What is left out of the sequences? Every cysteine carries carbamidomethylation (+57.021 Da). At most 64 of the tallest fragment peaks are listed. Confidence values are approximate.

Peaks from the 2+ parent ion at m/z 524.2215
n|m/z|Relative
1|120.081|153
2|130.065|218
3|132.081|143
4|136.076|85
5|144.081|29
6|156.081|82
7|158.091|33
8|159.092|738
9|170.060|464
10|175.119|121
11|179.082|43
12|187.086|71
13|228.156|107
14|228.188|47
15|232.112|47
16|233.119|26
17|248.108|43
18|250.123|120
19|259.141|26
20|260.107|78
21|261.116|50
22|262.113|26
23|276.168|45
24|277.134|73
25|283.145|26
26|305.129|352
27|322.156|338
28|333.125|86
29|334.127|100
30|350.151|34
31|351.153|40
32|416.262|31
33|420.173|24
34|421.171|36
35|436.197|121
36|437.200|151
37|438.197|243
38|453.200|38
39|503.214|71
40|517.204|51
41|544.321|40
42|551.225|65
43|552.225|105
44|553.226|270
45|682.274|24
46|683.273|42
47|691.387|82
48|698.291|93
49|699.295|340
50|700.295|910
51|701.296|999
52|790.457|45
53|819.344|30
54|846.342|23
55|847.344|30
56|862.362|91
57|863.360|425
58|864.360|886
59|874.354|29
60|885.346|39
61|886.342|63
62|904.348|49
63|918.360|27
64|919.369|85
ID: WYFDCTR
P(correct): 99%
Modified residues: only the fixed ones
Molecular formula: C48H62N12O13S
Precursor error: +0.4 ppm
Explained intensity: 20%
Backbone bonds with an ion: 5 of 6
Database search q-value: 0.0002
Species: Equus caballus
Precursor neutral mass: 1046.428 Da
Order taken from the database: W1-Y2
Ions assigned: immonium W = 159.092 | a2 = 322.156 | immonium F = 120.081 | y1 = 175.119 | y3 = 436.197 | y5 = 698.291 | immonium Y = 136.076 | y4 = 551.225 | y2 = 276.168 | b2 = 350.151 | y1-NH3 = 158.091 | y2-NH3 = 259.141

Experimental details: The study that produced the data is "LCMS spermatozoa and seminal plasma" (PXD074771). Material from Equus caballus was analysed. Experimental condition: material: seminal plasma. Proteins were cut into peptides with trypsin. Recorded with HCD fragmentation (instrument: Q Exactive HF).